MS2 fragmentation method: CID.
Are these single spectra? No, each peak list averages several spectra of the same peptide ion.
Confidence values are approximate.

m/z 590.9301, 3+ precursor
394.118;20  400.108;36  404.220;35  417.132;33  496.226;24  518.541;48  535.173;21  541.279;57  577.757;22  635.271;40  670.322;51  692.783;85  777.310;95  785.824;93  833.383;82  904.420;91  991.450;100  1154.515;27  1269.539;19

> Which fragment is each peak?
404.22: y(3)+ +WAK | 541.28: y(4)+ +H | 670.32: y(5)+ +E | 833.38: y(6)+ +Y | 904.42: y(7)+ +A | 991.45: y(8)+ +S | 496.23: y(8)++ | 1154.52: y(9)+ +Y | 577.76: y(9)++ | 1269.54: y(10)+ +D | 635.27: y(10)++ | 692.78: y(11)++ +D | 785.82: y(12)++ +W | 777.31: b(12)++ | 394.12: internal DDY | 417.13: internal WDD

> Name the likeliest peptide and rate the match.
SLWDDYSAYEHWAK (prob. 99%)

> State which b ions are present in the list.
b12.

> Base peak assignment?
The peak at m/z 991.450 comes from y(8)+, that is, the last 8 residues (SAYEHWAK), charge 1+.

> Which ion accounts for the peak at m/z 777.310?
Peak m/z 777.310 -> b(12)++: the first 12 residues (SLWDDYSAYEHW), charge 2+.